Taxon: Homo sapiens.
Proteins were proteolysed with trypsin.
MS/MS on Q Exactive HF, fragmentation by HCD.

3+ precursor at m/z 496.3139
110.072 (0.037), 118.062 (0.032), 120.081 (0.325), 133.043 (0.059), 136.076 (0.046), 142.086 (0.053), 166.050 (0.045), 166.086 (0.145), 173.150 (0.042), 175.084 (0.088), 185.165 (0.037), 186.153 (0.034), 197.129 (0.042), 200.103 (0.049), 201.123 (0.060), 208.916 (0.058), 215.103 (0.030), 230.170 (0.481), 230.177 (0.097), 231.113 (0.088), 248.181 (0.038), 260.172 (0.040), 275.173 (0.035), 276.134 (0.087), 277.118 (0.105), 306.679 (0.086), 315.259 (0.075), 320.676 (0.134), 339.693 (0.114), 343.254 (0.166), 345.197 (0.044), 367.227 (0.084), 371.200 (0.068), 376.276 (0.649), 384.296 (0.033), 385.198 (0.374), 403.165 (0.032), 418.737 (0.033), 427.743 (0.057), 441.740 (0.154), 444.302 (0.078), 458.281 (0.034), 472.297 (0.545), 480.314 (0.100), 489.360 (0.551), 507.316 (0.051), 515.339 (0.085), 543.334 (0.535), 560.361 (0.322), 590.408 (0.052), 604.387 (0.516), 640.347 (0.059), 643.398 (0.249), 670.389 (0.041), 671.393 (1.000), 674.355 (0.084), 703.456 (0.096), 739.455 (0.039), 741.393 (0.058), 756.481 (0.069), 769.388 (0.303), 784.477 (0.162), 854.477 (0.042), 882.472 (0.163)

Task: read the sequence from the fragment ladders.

At charge 3+, a precursor m/z of 496.3139 gives a neutral mass of 1485.920 Da.

y series, reading in from the C-terminus, initial value water plus a proton (19.018):
y1 376.276: +357.258 = K(+229.16)
y2 489.360: +113.084 = L/I
y3 604.387: +115.027 = D
y4 703.456: +99.069 = V
Delta (MH+ - last y): 783.47 = unidentified residues

The b ions, taken from the N-terminus, build up from a proton (1.007):
b1 343.254: +342.247 = L/I with the terminal +229.16
b2 472.297: +129.043 = E
b3 543.334: +71.037 = A
b4 671.393: +128.059 = Q
b5 784.477: +113.084 = L/I

Peptide match (tmt)-LEAQLVDLK(tmt); calc. mass 1485.917 Da. Note that the steps do not separate L from I.

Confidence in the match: 0.99
Fragment ions:
mz,ion
200.103,int AQ
215.103,int VD
230.170,tag ion
315.259,a1
343.254,b1
376.276,y1
444.302,a2
472.297,b2
489.360,y2
515.339,a3
543.334,b3
604.387,y3
643.398,a4
671.393,b4
703.456,y4
756.481,a5
784.477,b5